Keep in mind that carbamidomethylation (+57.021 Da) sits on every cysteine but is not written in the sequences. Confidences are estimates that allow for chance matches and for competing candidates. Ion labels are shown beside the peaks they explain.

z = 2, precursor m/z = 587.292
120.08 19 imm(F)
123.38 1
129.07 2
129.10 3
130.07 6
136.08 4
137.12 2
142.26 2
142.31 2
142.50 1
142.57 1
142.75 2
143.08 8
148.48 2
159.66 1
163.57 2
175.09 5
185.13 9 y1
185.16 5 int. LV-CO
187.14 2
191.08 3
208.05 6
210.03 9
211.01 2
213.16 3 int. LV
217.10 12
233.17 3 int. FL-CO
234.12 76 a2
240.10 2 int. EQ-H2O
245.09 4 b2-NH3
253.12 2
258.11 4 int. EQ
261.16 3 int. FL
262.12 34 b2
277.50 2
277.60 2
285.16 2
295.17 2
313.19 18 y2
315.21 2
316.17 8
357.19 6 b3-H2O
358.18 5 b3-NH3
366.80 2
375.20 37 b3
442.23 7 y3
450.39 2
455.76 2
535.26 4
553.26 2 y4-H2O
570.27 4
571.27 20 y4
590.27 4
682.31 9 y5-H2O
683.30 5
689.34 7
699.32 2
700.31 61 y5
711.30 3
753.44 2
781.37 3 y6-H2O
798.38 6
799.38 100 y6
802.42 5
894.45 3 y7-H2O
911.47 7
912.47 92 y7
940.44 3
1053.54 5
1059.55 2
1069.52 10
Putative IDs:
- NFLVEEEQR(+10), probability 0.99
Calculated monoisotopic mass: 1172.5701 Da
Matched intensity: 75%
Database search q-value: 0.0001
Species: Homo sapiens
Measured neutral mass: 1172.569 Da
Residues whose order the peaks leave open: N1-F2

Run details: Sample organism: Homo sapiens. Triplex SILAC HEK293T, PP7-tagged RNA baits captured with PCP-3xFLAG on M2 FLAG beads; on-bead DTT reduction and trypsin digestion; 50 cm PepMap C18 nano-LC, 180 min gradient; Orbitrap Fusion. Conditions of this sample: strain: HEK293T; material: cells; extract: FLAG pull-down of PP7-tagged RNA. Protease for the digest: trypsin. Instrument: Orbitrap Fusion, HCD.